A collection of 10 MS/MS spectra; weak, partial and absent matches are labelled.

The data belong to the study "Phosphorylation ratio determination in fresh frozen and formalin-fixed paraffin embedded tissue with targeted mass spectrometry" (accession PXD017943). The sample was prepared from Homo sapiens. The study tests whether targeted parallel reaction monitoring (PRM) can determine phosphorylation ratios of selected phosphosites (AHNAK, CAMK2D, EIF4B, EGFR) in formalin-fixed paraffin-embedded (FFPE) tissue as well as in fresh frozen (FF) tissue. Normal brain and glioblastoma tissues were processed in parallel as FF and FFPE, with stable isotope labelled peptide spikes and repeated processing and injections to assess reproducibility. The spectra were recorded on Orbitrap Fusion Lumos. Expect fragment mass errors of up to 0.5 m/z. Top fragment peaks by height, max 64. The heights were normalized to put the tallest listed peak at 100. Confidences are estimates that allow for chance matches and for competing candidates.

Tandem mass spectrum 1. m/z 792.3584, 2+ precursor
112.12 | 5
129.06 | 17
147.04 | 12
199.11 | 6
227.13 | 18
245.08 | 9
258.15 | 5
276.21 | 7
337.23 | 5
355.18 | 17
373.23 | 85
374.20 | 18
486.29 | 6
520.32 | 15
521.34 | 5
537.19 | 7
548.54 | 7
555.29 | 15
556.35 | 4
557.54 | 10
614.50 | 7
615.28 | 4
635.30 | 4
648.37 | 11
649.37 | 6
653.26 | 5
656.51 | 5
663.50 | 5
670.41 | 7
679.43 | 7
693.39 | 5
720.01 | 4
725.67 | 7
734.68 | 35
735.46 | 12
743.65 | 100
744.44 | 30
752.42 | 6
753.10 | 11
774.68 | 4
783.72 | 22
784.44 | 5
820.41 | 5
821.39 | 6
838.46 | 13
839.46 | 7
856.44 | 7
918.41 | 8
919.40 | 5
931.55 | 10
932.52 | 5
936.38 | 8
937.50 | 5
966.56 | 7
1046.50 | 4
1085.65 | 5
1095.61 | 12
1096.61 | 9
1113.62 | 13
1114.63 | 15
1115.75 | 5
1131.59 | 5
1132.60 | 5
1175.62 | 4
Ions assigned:
147.04 y1 +K
276.21 y2 +E
373.23 y3 +P
520.32 y4 +F
648.37 y5 +K
931.55 y8 +PAD
663.50 y11++ +ARS(+79.97)
486.29 b4
653.26 b5 +S(+79.97)
821.39 b7 +PA
936.38 b8 +D
129.06 y1-H2O
258.15 y2-H2O
355.18 y3-H2O
614.50 y11-H3PO4++
555.29 b5-H3PO4
635.30 b5-H2O
838.46 b8-H3PO4
918.41 b8-H2O
966.56 b9-H3PO4
1046.50 b9-H2O
1113.62 b10-H3PO4
557.54 b10-H3PO4++
670.41 b12-H3PO4++
743.65 precursor-H3PO4++
374.20 y3 isotope
521.34 y4 isotope
556.35 b5-H3PO4 isotope
649.37 y5 isotope
839.46 b8-H3PO4 isotope
932.52 y8 isotope
937.50 b8 isotope
Call: EEARS(+79.97)PADKFPEK (confident)
Elemental formula: C65H103N18O26P
Calculated mass: 1582.7029 Da
Error: -0.4 ppm
Organism: Homo sapiens

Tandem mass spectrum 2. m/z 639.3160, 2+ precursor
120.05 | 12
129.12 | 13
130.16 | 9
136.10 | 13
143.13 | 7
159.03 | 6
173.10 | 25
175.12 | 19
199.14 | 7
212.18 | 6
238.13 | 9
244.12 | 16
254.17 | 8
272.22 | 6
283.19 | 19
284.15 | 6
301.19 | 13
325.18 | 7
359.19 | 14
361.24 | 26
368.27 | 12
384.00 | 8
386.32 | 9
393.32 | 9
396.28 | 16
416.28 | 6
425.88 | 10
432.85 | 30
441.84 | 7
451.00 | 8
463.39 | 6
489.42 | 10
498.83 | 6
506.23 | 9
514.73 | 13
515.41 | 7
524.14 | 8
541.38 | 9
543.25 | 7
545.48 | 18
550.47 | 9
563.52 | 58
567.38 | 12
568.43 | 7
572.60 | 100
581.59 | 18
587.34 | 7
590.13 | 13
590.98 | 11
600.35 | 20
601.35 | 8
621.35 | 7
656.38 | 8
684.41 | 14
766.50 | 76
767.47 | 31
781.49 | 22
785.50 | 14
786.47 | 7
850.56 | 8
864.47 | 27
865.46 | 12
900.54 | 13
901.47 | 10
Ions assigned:
175.12 y1 +R
600.35 y5
864.47 y7 +PS(+79.97)
432.85 y7++
489.42 y8++ +L
143.13 b2 +AA
301.19 b4 +GT
766.50 y7-H3PO4
283.19 b4-H2O
396.28 b5-H2O
386.32 a5
601.35 y5 isotope
865.46 y7 isotope
Call: AAGTLPS(+79.97)PQSLR (confident)
Elemental formula: C51H89N16O20P
Calculated mass: 1276.6177 Da
Error: -0.2 ppm
Organism: Homo sapiens

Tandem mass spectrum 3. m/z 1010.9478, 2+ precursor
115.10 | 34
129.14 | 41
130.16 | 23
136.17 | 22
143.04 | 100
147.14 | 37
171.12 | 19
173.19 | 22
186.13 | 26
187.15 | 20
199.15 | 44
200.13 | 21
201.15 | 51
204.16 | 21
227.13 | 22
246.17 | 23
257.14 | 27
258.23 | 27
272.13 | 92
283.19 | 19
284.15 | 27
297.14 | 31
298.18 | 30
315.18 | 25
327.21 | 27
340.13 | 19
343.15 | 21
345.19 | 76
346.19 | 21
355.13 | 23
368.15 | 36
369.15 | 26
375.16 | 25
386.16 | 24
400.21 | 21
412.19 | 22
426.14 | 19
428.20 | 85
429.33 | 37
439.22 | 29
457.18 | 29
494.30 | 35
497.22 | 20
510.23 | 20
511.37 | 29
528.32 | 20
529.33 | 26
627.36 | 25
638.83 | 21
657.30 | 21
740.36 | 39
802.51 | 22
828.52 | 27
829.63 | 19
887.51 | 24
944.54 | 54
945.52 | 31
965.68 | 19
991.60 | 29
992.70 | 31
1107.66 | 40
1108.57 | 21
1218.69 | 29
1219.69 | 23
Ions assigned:
147.14 y1 +K
345.19 y3 +PT
627.36 y5 +TT(+79.97)
740.36 y6 +L
887.51 y7 +F
944.54 y8 +G
1107.66 y9 +Y
143.04 b2 +AA
272.13 b3 +E
343.15 b4 +A
400.21 b5 +G
457.18 b6 +G
528.32 b7 +A
657.30 b8 +E
129.14 y1-H2O
327.21 y3-H2O
428.20 y4-H3PO4
529.33 y5-H3PO4
439.22 b6-H2O
510.23 b7-H2O
115.10 a2
315.18 a4
136.17 Y immonium
945.52 y8 isotope
1108.57 y9 isotope
Call: AAEAGGAEEQYGFLTT(+79.97)PTK (fairly confident)
Elemental formula: C85H130N21O34P
Calculated mass: 2019.8827 Da
Error: -0.8 ppm
Organism: Homo sapiens

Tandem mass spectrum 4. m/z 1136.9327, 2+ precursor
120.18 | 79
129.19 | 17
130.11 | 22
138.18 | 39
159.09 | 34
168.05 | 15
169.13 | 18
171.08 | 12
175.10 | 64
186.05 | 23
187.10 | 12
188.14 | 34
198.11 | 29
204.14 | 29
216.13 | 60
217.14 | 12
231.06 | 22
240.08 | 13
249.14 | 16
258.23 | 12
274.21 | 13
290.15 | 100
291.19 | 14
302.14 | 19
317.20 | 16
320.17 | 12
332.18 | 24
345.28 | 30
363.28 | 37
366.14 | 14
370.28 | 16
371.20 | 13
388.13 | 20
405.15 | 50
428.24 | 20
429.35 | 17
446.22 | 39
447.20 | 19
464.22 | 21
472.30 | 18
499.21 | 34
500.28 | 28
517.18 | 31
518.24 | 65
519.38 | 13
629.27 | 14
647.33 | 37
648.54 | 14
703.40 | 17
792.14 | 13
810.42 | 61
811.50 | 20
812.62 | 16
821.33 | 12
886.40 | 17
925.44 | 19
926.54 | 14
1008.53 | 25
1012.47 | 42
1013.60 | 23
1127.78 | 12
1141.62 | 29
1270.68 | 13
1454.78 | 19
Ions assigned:
175.10 y1 +R
290.15 y2 +D
405.15 y3 +D
518.24 y4 +I
647.33 y5 +E
810.42 y6 +Y
925.44 y7 +D
1012.47 y8 +S
1141.62 y9 +E
1270.68 y10 +E
216.13 b2 +NT
363.28 b3 +F
464.22 b4 +T
388.13 y3-NH3
629.27 y5-H2O
198.11 b2-H2O
345.28 b3-H2O
446.22 b4-H2O
517.18 b5-H2O
703.40 b6-H2O
188.14 a2
1127.78 precursor-H2O++
120.18 F immonium
159.09 W immonium
519.38 y4 isotope
811.50 y6 isotope
926.54 y7 isotope
1013.60 y8 isotope
Call: NTFTAWS(+79.97)DEESDYEIDDR (confident)
Elemental formula: C93H130N23O42P
Calculated mass: 2271.8481 Da
Error: +1.2 ppm
Organism: Homo sapiens

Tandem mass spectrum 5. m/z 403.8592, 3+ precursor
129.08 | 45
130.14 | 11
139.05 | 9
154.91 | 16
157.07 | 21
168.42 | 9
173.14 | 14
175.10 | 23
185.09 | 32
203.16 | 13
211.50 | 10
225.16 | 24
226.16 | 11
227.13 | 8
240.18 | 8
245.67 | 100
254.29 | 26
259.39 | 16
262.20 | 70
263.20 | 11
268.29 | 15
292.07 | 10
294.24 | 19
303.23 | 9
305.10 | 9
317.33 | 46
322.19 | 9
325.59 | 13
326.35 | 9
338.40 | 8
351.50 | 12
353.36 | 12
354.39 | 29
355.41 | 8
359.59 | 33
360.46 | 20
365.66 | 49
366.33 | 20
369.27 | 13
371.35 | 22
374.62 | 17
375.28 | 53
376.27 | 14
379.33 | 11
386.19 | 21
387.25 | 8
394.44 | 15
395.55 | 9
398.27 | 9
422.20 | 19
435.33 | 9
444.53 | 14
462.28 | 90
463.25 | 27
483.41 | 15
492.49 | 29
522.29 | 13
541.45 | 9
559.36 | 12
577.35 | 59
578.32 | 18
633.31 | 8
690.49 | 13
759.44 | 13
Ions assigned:
175.10 y1 +R
262.20 y2 +S
375.28 y3 +L
462.28 y4 +S
577.35 y5 +D
690.49 y6 +L
541.45 y9++ +SHS(+79.97)
633.31 b5
317.33 b5++
374.62 b6++ +D
759.44 y7-H3PO4
422.20 b4-H3PO4
268.29 b5-H3PO4++
365.66 b6-H2O++
369.27 b7-H3PO4++
371.35 precursor-H3PO4+++
376.27 y3 isotope
463.25 y4 isotope
578.32 y5 isotope
Call: KSHS(+79.97)LDSLSR (tentative) / KS(+79.97)HSLDSLSR (tentative)
Same sequence; the site is what is uncertain.
Organism: Homo sapiens

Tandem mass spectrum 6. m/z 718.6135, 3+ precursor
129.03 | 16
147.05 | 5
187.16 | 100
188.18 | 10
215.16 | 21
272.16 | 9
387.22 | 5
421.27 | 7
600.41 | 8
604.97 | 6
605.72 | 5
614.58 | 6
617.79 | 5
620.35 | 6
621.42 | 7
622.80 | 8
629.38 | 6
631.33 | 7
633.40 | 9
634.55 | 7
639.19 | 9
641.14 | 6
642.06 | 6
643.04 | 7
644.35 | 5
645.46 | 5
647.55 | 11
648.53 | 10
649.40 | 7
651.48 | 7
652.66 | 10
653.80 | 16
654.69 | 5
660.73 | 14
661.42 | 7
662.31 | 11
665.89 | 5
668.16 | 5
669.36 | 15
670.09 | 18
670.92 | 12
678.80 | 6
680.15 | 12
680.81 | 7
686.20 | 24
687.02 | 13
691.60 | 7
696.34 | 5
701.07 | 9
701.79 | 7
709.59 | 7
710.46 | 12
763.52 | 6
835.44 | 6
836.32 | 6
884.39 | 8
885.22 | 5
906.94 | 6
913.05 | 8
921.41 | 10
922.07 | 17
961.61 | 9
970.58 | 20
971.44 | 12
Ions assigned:
147.05 y1 +K
421.27 y3 +HH
633.40 y5 +PD
631.33 y11++
884.39 y17++
970.58 y19++ +GD
647.55 y19+++
215.16 b2 +DV
272.16 b3 +G
387.22 b4 +D
620.35 b14++
763.52 y15-H3PO4++
835.44 y17-H3PO4++
921.41 y19-H3PO4++
961.61 y19-H2O++
187.16 a2
686.20 precursor-H3PO4+++
Call: DVGDGSSTSSTGSTDS(+79.97)PDHHK (doubtful) / DVGDGSSTSSTGS(+79.97)TDSPDHHK (doubtful) / DVGDGSSTS(+79.97)STGSTDSPDHHK (doubtful) / DVGDGSSTSST(+79.97)GSTDSPDHHK (doubtful)
Same sequence; the site is what is uncertain.

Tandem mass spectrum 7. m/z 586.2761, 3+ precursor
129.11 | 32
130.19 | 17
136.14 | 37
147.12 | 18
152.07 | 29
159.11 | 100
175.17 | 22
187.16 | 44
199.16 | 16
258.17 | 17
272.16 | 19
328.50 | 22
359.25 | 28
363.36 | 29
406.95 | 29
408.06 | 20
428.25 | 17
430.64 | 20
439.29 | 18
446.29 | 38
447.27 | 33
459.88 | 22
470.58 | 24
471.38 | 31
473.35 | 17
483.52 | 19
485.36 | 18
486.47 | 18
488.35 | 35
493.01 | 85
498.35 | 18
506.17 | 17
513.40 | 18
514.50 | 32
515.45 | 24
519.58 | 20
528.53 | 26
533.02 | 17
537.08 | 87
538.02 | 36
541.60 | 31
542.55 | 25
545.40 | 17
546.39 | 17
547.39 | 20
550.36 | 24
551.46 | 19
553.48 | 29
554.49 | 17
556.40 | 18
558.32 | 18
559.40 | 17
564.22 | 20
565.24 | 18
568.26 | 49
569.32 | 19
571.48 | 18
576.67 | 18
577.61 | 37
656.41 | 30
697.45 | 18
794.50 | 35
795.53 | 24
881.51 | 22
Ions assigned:
175.17 y1 +R
272.16 y2 +P
359.25 y3 +S
446.29 y4 +S
656.41 y6 +PL
187.16 b2 +SV
428.25 y4-H2O
159.11 a2
Call: SVSGASTGLSSS(+79.97)PLSSPR (leaning) / SVSGASTGLSS(+79.97)SPLSSPR (doubtful) / SVSGASTGLS(+79.97)SSPLSSPR (doubtful)
Same sequence; the site is what is uncertain.
Organism: Homo sapiens

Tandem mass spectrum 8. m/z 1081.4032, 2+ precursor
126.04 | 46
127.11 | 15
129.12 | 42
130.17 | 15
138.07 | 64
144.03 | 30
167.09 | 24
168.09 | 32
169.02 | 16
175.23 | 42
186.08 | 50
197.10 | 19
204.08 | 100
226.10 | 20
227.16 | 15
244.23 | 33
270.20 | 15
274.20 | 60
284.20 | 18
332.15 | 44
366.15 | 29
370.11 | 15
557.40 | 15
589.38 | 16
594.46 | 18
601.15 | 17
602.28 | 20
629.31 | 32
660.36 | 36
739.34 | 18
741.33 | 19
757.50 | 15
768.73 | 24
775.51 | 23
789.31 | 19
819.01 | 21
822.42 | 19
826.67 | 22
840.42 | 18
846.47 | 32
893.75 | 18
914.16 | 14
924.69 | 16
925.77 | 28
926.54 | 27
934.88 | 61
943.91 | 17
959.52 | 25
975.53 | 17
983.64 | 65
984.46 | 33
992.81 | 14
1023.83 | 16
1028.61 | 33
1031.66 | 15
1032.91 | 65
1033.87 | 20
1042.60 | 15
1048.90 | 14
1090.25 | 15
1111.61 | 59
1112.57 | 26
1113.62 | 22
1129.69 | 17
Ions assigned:
175.23 y1 +R
274.20 y2 +V
660.36 y5 +QEE
775.51 y6 +D
846.47 y7 +A
959.52 y8 +L
332.15 b3 +TDD
1028.61 y9-H3PO4
629.31 b6-H3PO4
757.50 b7-H3PO4 or y6-H2O
1032.91 precursor-H3PO4++
Call: TDDVS(+79.97)EKT(+79.97)S(+79.97)LADQEEVR (leaning) / T(+79.97)DDVS(+79.97)EKTS(+79.97)LADQEEVR (doubtful) / T(+79.97)DDVSEKT(+79.97)S(+79.97)LADQEEVR (doubtful)
Same sequence; the site is what is uncertain.
Organism: Homo sapiens

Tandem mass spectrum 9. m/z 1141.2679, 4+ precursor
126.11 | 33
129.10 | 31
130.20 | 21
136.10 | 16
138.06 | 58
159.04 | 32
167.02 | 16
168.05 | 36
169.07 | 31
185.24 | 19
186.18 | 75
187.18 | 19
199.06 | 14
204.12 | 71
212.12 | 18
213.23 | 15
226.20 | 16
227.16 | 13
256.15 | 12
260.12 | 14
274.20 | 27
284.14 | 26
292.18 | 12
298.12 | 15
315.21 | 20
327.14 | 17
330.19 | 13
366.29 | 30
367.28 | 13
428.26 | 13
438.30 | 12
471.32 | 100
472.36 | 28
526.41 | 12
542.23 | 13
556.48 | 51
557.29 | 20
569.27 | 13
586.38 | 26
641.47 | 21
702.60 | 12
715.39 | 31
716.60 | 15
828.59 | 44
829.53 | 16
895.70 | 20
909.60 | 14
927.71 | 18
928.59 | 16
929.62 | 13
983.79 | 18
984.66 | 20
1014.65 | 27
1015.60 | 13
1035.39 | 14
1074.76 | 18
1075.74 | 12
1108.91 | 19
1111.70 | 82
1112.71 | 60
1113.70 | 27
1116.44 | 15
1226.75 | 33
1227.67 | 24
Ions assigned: nothing assigned
Call: unassigned

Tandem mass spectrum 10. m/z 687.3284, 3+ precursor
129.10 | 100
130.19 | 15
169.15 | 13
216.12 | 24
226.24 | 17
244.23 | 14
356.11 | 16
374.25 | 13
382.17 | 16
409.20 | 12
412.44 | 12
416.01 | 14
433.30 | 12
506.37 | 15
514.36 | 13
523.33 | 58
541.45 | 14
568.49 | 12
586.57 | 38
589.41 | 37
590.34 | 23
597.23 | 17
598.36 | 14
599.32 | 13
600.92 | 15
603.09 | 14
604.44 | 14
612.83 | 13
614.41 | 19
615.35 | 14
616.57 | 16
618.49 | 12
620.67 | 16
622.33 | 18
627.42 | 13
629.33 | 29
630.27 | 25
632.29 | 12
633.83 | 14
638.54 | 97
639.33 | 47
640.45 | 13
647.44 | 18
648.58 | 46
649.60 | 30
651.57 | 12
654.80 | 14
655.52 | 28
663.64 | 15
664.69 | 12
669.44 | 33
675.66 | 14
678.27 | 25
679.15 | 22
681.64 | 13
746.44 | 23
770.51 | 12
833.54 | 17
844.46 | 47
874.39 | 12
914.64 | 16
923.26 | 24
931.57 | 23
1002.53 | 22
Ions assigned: nothing assigned
Call: none found